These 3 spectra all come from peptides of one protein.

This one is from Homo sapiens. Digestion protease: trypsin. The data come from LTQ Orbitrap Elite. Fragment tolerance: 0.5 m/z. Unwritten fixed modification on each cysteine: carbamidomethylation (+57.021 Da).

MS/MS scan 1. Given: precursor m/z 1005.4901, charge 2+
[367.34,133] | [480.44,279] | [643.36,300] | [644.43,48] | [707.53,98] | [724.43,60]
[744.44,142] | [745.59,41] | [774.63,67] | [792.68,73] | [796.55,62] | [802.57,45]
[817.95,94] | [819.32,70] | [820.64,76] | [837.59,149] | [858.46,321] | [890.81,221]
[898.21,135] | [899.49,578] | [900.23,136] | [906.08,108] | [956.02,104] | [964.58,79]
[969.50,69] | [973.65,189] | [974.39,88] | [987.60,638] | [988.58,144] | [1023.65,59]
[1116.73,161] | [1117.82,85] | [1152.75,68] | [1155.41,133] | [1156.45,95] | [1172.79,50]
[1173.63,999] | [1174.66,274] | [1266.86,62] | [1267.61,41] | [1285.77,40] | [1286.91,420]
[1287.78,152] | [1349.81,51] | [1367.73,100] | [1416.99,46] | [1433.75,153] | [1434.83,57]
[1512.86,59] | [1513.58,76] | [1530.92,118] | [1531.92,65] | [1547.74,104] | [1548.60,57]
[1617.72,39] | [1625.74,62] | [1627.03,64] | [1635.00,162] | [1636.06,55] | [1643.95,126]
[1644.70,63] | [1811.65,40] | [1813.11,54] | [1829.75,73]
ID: VLYSNM[Oxidation]LGEENTYLWR[Label:13C(6)] 0.99
Matched peaks: 367.34 (y2 +WR[Label:13C(6)]), 480.44 (y3 +L), 643.36 (y4 +Y), 744.44 (y5 +T), 858.46 (y6 +N), 987.60 (y7 +E), 1116.73 (y8 +E), 1173.63 (y9 +G), 1286.91 (y10 +L), 1433.75 (y11 +M[Oxidation]), 1547.74 (y12 +N), 774.63 (y12^2), 1635.00 (y13 +S), 817.95 (y13^2), 899.49 (y14^2 +Y), 956.02 (y15^2 +L), 724.43 (b6), 837.59 (b7 +L), 1023.65 (b9 +GE), 1152.75 (b10 +E), 1266.86 (b11 +N), 1367.73 (b12 +T), 1643.95 (b14 +YL), 969.50 (y7-H2O), 1617.72 (y13-NH3), 890.81 (y14-H2O^2), 707.53 (b6-NH3), 820.64 (b7-NH3), 1349.81 (b12-H2O), 1512.86 (b13-H2O), 1625.74 (b14-H2O), 1627.03 (b14-NH3), 1813.11 (b15-NH3), 1530.92 (b13 or y12-NH3), 644.43 (y4 13C), 745.59 (y5 13C), 988.58 (y7 13C), 1117.82 (y8 13C), 1174.66 (y9 13C), 1287.78 (y10 13C), 1434.83 (y11 13C), 1548.60 (y12 13C), 1636.06 (y13 13C)

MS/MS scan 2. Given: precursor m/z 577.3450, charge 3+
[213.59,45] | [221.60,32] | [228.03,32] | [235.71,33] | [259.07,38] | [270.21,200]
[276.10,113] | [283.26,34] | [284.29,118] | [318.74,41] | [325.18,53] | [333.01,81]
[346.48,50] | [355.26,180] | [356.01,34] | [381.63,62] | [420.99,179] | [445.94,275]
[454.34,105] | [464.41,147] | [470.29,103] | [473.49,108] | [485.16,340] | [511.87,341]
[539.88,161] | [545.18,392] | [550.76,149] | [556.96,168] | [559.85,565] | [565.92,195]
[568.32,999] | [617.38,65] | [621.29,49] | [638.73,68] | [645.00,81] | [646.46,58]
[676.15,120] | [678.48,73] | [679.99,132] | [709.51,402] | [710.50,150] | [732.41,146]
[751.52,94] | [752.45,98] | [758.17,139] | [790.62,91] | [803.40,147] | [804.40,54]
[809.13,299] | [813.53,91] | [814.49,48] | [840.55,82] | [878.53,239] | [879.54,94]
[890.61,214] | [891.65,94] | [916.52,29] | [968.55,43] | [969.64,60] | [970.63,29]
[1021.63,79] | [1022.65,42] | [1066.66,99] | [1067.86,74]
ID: LPR[Label:13C(6)]PPPPEMPESLK[Label:2H(4)]K[Label:2H(4)] 0.99
Matched peaks: 283.26 (y2 +K[Label:2H(4)]K[Label:2H(4)]), 709.51 (y6), 840.55 (y7 +M), 969.64 (y8 +E), 485.16 (y8^2), 1066.66 (y9 +P), 809.13 (y14^2), 539.88 (y14^3), 470.29 (b4), 235.71 (b4^2), 284.29 (b5^2 +P), 333.01 (b6^2 +P), 890.61 (b8 +PE), 445.94 (b8^2), 1021.63 (b9 +M), 559.85 (b10^2 +P), 790.62 (b14^2), 751.52 (y13-H2O^2), 646.46 (b6-H2O), 550.76 (b10-H2O^2), 355.26 (b3-H2O or y6^2), 420.99 (y7^2 or y11^3), 710.50 (y6 13C), 891.65 (b8 13C), 970.63 (y8 13C), 1022.65 (b9 13C)

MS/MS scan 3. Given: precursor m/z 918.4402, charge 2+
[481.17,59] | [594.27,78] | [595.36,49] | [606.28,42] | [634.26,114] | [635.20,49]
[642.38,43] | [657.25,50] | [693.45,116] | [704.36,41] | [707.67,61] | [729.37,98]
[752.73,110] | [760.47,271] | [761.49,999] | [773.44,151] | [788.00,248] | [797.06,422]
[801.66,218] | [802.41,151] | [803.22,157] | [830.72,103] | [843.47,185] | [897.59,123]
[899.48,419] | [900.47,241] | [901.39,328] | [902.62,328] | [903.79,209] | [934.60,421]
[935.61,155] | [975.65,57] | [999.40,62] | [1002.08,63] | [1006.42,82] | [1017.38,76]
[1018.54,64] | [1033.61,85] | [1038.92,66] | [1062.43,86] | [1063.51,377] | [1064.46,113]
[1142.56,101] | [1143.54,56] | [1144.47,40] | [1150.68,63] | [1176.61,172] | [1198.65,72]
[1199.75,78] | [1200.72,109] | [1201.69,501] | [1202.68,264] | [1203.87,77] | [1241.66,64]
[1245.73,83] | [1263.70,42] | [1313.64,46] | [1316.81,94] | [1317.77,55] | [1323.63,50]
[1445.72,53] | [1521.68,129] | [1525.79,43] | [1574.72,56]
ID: GWAPTFLGYSM[Oxidation]QGLCK[Label:2H(4)] 0.99
Matched peaks: 481.17 (y4), 843.47 (y7 +SM[Oxidation]Q), 1006.42 (y8 +Y), 1063.51 (y9 +G), 1176.61 (y10 +L), 1323.63 (y11 +F), 1521.68 (y13 +PT), 761.49 (y13^2), 797.06 (y14^2 +A), 773.44 (b7), 1525.79 (b14), 1574.72 (y14-H2O), 788.00 (y14-H2O^2), 642.38 (b6-H2O), 975.65 (b9-H2O), 1064.46 (y9 13C)

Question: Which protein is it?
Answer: Solute carrier family 25 member 3 (SLC25A3, Q00325).

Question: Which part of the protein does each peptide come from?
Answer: GWAPTFLGYSMQGLCK (122-137), VLYSNMLGEENTYLWR (146-161), LPRPPPPEMPESLKK (342-356).

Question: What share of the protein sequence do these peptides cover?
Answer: 47 of its 362 residues (13%).